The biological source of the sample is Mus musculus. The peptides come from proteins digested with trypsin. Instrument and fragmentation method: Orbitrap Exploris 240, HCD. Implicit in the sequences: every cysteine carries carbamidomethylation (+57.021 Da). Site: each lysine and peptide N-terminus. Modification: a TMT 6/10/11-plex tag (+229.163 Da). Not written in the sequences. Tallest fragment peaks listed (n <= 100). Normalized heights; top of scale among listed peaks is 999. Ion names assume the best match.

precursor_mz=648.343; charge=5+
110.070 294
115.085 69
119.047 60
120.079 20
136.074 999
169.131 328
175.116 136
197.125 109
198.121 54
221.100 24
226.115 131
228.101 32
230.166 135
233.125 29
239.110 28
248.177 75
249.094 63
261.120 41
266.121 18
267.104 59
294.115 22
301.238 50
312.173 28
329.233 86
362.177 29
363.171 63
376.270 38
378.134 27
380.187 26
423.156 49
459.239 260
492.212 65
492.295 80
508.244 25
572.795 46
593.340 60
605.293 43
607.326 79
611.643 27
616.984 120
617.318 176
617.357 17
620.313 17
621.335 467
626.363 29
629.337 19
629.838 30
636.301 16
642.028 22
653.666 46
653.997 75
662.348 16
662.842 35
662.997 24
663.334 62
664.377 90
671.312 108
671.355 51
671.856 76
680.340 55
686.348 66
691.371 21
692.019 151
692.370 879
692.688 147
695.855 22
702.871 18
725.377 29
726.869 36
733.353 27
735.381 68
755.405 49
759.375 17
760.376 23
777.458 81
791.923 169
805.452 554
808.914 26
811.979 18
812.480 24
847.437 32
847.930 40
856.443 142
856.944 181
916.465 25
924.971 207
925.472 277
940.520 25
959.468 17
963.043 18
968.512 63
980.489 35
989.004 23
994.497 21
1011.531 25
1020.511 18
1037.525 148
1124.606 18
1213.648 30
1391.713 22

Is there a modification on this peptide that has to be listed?
Modifications to report: none.

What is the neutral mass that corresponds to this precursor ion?
Evaluating 5 × (m/z − 1.00728) gives 3236.679 Da.

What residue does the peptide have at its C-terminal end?
It is arginine (R).

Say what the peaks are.
y1 +R = 175.116; y2 +H = 312.173; y3 +F = 459.239; y5 +PD = 671.312; y8 +GQK = 1213.648; y8^2+ = 607.326; y9^2+ +Q = 671.355; y10^2+ +Q = 735.381; y11^2+ +L = 791.923; y12^2+ +E = 856.443; y13^2+ +H = 924.971; y13^3+ = 616.984; y14^2+ +Q = 989.004; y15^2+ +P = 1037.525; y15^3+ = 692.019; b1 +V = 329.233; b2 +Y = 492.295; b3 +E = 621.335; b4 +A = 692.370; b5 +L = 805.452; b6 +Y = 968.512; y9-H2O^2+ = 662.348; y9-NH3^2+ = 662.842; y10-NH3^2+ = 726.869; y12-H2O^2+ = 847.437; y12-NH3^2+ = 847.930; y13-NH3^2+ = 916.465; y14-NH3^2+ = 980.489; a1 = 301.238; a3 = 593.340; a4 = 664.377; a5 = 777.458; a6 = 940.520; PV-CO internal = 169.131; PV internal = 197.125; PQ-CO internal = 198.121; PQ internal = 226.115; YP-CO internal = 233.125; HE-CO internal = 239.110; HE-H2O internal = 249.094; YP internal = 261.120; QH internal = 266.121; HE internal = 267.104; HEL-H2O internal = 362.177; PQH internal = 363.171; HEL internal = 380.187; PQHE internal = 492.212; QHEL internal = 508.244; PQHEL internal = 605.293; PQHELQ internal = 733.353; imm H = 110.070; imm F = 120.079; imm Y = 136.074; cleaved tag = 230.166; y13^3+ 13C = 617.318; y9^2+ 13C = 671.856; y12^2+ 13C = 856.944; y13^2+ 13C = 925.472

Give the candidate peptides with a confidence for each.
1) VYEALYPVPQHELQQGQKPDFHR 0.99

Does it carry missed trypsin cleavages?
Count: 0.

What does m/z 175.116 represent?
m/z 175.116 is identified as y1, representing the last residue (R), charge 1+.

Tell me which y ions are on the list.
y1, y2, y3, y5, y8, y9, y10, y11, y12, y13, y14 and y15.

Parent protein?
UPF0462 protein C4orf33 homolog (D3Ertd751e, Q8BGN2), residues 145 to 167.